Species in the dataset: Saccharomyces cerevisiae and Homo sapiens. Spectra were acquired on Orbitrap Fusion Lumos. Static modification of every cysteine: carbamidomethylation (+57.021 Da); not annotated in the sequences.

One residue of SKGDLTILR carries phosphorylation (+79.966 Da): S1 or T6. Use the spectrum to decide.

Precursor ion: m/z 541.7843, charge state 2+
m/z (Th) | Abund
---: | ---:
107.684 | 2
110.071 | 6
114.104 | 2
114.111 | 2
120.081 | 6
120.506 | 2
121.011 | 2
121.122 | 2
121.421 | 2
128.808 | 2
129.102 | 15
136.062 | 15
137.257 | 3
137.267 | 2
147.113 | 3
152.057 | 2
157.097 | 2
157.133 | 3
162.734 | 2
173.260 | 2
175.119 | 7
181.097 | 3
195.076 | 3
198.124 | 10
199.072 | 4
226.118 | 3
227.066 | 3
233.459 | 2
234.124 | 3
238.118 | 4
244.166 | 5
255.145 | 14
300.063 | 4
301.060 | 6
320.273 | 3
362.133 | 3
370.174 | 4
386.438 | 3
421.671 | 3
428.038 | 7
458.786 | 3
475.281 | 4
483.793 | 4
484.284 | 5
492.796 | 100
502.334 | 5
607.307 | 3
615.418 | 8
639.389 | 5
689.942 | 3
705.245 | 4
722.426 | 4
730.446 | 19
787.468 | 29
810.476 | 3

Evidence: y5+ at 615.418, y6+ at 730.446 and y7+ at 787.468. Fits S1. Does not fit T6. The modification is located at S1, i.e. S[Phospho]KGDLTILR.

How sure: 99%
Peaks accounted for:
175.119 → y1+
198.124 → b2-H3PO4+
255.145 → b3-H3PO4+
370.174 → b4-H3PO4+
492.796 → precursor-H3PO4++
502.334 → y4+
615.418 → y5+
730.446 → y6+
787.468 → y7+
810.476 → b8-H3PO4+